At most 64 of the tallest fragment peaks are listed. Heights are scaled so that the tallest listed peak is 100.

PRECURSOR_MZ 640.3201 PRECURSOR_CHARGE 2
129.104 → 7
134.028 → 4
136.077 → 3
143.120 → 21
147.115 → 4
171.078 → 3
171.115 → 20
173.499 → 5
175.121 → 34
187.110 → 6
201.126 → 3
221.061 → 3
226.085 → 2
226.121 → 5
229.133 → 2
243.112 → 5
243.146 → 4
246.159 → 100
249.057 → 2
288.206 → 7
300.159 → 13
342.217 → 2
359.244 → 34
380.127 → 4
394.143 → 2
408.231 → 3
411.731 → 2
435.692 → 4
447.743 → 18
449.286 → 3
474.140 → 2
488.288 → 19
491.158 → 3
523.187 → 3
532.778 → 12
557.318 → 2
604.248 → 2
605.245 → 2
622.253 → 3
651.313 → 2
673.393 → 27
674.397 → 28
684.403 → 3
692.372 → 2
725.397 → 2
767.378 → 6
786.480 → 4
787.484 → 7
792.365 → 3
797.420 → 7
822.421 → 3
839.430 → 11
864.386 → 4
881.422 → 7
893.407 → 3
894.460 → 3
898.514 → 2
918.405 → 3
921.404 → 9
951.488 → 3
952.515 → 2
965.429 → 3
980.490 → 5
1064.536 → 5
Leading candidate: GLEVNKC[Trioxidation]EIAR
Match confidence: probable, 90%
Elemental formula: C51H90N16O20S | Calculated monoisotopic mass: 1278.6238 Da | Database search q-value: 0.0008 | Neutral mass: 1278.626 Da | Order taken from the database: G1-L2, K6-C7
Explained peaks: 175.121 [y1] | 246.159 [y2] | 359.244 [y3] | 488.288 [y4] | 767.378 [y6] | 881.422 [y7] | 980.490 [y8] | 171.115 [b2] | 300.159 [b3] | 792.365 [b7] | 921.404 [b8] | 229.133 [y2-17] | 342.217 [y3-17] | 622.253 [y5-17] | 143.120 [a2] | 893.407 [a8] | 243.146 [int NK] | 394.143 [int NKC[Trioxidation]] | 523.187 [int NKC[Trioxidation]E]

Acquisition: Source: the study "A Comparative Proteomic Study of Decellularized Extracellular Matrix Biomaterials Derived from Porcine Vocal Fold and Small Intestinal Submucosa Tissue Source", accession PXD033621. Taxonomy: Sus scrofa. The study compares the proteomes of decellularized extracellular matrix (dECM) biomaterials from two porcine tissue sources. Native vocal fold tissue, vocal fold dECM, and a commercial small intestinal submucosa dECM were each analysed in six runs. Sample conditions: material: small intestinal submucosa; treatment: decellularized (commercial). The sample was digested using trypsin. Spectrometer: Orbitrap Fusion.